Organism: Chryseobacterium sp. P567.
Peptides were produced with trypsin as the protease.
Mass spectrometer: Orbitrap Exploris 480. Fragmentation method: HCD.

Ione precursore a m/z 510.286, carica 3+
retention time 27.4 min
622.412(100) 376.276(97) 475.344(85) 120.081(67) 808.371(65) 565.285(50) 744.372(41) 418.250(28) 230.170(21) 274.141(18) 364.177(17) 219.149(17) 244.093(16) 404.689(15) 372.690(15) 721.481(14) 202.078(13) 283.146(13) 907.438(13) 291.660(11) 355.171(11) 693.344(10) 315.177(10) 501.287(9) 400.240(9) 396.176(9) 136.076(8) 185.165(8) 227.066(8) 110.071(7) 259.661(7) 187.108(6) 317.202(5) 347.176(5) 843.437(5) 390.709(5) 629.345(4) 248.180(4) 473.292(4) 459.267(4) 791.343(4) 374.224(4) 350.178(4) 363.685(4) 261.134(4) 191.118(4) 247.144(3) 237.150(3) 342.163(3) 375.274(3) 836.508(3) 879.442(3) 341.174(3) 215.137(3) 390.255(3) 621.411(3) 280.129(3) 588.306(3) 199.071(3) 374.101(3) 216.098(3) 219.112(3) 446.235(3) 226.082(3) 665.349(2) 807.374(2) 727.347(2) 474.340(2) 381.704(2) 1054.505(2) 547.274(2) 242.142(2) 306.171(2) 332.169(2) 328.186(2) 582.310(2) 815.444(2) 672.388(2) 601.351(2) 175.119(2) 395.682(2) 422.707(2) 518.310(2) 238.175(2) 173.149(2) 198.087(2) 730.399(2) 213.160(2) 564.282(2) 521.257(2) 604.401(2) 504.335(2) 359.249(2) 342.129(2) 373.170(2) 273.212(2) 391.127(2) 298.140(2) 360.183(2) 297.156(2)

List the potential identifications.
[TMT6plex]-STM[Oxidation]QDVFVK[TMT6plex]
ID confidence: 99%

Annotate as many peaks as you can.
imm F (120.081), int QD-CO (216.098), int VF-CO (219.149), tag ion (230.170), y2^2 (238.175), int QD (244.093), int VF (247.144), b1 (317.202), y1-NH3 (359.249), y1 (376.276), a2 (390.255), int M[Oxidation]QD (391.127), b2-H2O (400.240), b2 (418.250), y2 (475.344), b3-CH4SO (501.287), b3-H2O (547.274), b3 (565.285), y3-H2O (604.401), y3 (622.412), b4-CH4SO (629.345), a4 (665.349), b4 (693.344), y4 (721.481), b5-CH4SO (744.372), b5-NH3 (791.343), b5 (808.371), y5 (836.508), b6-CH4SO (843.437), a6 (879.442), b6 (907.438), b7 (1054.505)

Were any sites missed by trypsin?
No site was missed.

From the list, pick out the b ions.
b1, b2, b3, b4, b5, b6 and b7.

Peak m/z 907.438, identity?
m/z 907.438 represents b6, namely the first 6 residues (STMQDV), charge 1+.